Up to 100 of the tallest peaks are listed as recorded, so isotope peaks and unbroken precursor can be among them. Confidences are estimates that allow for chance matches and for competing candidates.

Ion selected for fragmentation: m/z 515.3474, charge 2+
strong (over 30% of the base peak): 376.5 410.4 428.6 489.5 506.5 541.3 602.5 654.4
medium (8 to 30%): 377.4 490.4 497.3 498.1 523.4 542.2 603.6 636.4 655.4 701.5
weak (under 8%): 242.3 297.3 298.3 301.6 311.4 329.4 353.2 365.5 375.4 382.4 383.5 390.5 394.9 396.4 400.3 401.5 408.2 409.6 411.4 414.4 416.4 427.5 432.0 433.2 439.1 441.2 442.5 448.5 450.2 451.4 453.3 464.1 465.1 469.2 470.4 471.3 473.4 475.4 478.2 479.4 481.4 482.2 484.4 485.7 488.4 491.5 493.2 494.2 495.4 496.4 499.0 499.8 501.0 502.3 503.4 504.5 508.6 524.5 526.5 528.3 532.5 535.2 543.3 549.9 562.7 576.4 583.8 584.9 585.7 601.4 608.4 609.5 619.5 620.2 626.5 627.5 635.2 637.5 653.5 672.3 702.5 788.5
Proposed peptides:
- AGLSVLLK[+229.1629]	0.99
Molecular formula: C45[13C]4H89N10[15N]O12; Explained intensity: 65%; Organism: Mus musculus; Neutral mass: 1028.680 Da
Peak labels: 329.4 -> b4, 376.5 -> y1, 377.4 -> y1 M+1, 410.4 -> b5-H2O, 411.4 -> b5-H2O M+1, 489.5 -> y2, 490.4 -> y2 M+1, 506.5 -> parent-H2O²⁺, 523.4 -> b6-H2O, 524.5 -> b6-H2O M+1, 541.3 -> b6, 542.2 -> b6 M+1, 602.5 -> y3, 603.6 -> y3 M+1, 636.4 -> b7-H2O, 637.5 -> b7-H2O M+1, 654.4 -> b7, 655.4 -> b7 M+1, 701.5 -> y4, 702.5 -> y4 M+1

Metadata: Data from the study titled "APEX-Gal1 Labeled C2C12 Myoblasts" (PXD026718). organism=Mus musculus. Experimental condition: strain: C2C12; material: myoblast cells; treatment: APEX-galectin-1 proximity labeling; extract: streptavidin enrichment of biotinylated proteins. Proteins were digested with trypsin. The mass spectrometer used was Orbitrap Fusion, with CID as the fragmentation method. MS2 resolution: low (0.5 m/z tolerance).